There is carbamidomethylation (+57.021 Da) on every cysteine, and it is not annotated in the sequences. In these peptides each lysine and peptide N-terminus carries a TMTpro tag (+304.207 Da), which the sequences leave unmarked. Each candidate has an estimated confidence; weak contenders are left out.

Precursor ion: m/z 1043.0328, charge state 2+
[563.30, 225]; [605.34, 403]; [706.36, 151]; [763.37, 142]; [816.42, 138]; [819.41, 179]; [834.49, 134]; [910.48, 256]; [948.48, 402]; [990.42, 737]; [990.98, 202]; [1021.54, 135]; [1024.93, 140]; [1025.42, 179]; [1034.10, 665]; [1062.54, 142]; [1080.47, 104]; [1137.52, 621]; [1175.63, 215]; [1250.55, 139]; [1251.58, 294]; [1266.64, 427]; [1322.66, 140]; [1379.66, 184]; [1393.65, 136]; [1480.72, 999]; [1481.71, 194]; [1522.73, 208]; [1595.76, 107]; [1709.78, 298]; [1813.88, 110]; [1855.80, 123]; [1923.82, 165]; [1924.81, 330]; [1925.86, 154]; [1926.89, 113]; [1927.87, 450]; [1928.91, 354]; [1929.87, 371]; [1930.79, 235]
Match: ANDTIEGGIFAEQYPR - 0.99
Mods: only the fixed ones
Molecular formula: C86[13C]7H142N22[15N]2O30
Theoretical neutral mass: 2084.0499 Da
Precursor error: +0.5 ppm
Explained intensity: 59%
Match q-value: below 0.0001
Precursor neutral mass: 2084.051 Da
Fragment assignments: 563.30 -> y4, 605.34 -> b3, 706.36 -> b4, 763.37 -> y6, 819.41 -> b5, 910.48 -> y7, 948.48 -> b6, 1034.10 -> p-H2O++, 1062.54 -> b8, 1080.47 -> y9, 1137.52 -> y10, 1175.63 -> b9, 1266.64 -> y11, 1322.66 -> b10, 1379.66 -> y12, 1393.65 -> b11, 1480.72 -> y13, 1481.71 -> y13 isotope, 1522.73 -> b12, 1595.76 -> y14, 1709.78 -> y15, 1813.88 -> b14

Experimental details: Derived from Streptomyces formicae. Sample details: material: whole-cell biomass; medium: SFM agar; time: 5 days growth. The enzyme used for digestion was trypsin. Instrument = Orbitrap Eclipse; fragmentation = CID. The fragment scans are low resolution (about ±0.5 m/z).